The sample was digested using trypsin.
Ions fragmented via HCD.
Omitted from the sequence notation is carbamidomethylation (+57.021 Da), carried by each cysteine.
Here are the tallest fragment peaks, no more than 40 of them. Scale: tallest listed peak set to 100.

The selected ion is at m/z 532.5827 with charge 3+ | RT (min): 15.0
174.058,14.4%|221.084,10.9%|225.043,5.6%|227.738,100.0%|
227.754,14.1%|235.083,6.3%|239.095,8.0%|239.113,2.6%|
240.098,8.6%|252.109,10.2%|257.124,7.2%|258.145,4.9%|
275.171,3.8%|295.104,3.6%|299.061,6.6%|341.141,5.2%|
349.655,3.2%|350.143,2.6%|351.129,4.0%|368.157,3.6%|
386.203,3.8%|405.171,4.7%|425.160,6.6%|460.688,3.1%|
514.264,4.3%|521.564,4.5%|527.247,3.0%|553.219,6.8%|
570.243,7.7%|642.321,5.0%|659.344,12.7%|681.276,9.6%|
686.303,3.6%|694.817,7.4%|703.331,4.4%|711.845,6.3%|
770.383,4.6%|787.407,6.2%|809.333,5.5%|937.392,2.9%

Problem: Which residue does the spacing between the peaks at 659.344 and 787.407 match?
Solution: The step is 128.063; glutamine (Q) has residue mass 128.059 and matches it.

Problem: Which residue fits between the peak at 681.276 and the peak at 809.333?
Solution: The difference is 128.057, which corresponds to glutamine (Q), residue mass 128.059.

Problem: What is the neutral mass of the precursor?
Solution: M = (m/z − 1.00728) × 3 = 1594.726 Da.

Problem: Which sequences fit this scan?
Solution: [+42.0106]-MNHQQQQQQQQK
Confidence: near certain, 99%
Lower-ranked matches: -

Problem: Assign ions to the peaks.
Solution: {"b1+": 174.058, "y2-NH3+": 258.145, "y2+": 275.171, "b5++": 341.141, "y3-NH3+": 386.203, "b6++": 405.171, "b3+": 425.160, "b7-NH3++": 460.688, "y4-NH3+": 514.264, "b4+": 553.219, "y5-NH3+": 642.321, "y5+": 659.344, "b5+": 681.276, "y11-NH3++": 703.331, "y11++": 711.845, "y6-NH3+": 770.383, "y6+": 787.407, "b6+": 809.333, "b7+": 937.392}